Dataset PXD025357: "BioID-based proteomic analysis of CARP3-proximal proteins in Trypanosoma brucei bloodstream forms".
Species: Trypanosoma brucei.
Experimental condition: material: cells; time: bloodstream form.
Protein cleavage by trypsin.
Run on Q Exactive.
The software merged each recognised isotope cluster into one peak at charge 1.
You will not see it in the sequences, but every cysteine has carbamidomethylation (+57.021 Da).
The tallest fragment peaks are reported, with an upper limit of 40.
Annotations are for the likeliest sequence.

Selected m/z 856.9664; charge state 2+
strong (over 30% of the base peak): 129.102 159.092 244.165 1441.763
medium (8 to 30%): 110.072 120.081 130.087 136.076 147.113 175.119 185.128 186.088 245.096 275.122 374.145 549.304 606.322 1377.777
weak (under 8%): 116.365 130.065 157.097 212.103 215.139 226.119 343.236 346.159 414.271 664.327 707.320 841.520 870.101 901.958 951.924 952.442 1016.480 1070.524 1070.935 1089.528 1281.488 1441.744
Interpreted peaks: 244.165 = y2, 129.102 = y1-18, 1441.763 = y13, 185.128 = b2, 147.113 = y1, 1377.777 = y13-64, 130.087 = y1-17, 841.520 = y8, 343.236 = y3, 414.271 = y4
Call: LASPM[Oxidation]ENLSIQVAVPK
How sure: 90%
Elemental formula: C75H129N19O24S
Monoisotopic mass: 1711.9179 Da
Error: +0.2 ppm
Share of listed intensity explained: 48%
Bond coverage: 7 of 15
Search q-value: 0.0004
Taxon: Trypanosoma brucei
Neutral mass: 1711.918 Da